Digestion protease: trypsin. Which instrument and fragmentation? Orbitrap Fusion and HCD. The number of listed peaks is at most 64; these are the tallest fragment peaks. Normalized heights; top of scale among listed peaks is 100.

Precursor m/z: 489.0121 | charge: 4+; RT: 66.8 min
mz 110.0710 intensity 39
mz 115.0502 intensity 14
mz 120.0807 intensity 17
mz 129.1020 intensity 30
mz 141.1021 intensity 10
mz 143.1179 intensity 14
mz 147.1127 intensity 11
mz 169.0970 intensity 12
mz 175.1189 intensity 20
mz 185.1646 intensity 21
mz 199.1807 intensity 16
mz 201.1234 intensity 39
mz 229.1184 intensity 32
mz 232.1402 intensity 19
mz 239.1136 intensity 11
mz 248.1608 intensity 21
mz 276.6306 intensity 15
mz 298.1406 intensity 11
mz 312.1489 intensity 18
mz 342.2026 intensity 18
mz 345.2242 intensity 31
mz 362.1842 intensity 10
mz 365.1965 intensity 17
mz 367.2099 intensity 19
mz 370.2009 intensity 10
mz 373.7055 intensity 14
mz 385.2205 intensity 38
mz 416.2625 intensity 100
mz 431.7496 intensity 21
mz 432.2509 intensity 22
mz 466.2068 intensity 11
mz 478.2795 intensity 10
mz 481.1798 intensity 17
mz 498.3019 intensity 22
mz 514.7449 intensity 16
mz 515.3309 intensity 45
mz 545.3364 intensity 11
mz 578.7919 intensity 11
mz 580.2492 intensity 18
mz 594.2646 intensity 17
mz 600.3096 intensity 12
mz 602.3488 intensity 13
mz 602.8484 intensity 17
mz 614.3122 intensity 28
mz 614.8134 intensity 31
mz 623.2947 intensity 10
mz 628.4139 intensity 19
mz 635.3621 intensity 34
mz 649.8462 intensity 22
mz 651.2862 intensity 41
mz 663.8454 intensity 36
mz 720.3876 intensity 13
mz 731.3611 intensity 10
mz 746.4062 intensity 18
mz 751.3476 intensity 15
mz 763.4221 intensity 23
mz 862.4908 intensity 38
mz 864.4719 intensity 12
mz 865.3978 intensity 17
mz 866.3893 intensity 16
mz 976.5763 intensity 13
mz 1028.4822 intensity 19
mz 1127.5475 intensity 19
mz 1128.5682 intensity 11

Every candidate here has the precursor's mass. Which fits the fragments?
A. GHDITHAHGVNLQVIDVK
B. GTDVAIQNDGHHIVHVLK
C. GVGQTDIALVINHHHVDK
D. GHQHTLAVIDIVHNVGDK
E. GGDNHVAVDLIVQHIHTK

Answer: E

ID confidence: firm, 99%
Peak identities: 147.1127 y1 | 248.1608 y2 | 385.2205 y3 | 498.3019 y4 | 635.3621 y5 | 763.4221 y6 | 862.4908 y7 | 431.7496 y7^2 | 602.3488 y10^2 | 115.0502 b2 | 481.1798 b5 | 580.2492 b6 | 651.2862 b7 | 129.1020 y1-H2O | 367.2099 y3-H2O | 373.7055 y6-NH3^2 | 623.2947 a7 | 342.2026 int(DLI) | 365.1965 int(VQH) | 466.2068 int(DNHV) | 478.2795 int(IVQH) | 110.0710 imm. H | 432.2509 y7^2 iso1 | 602.8484 y10^2 iso1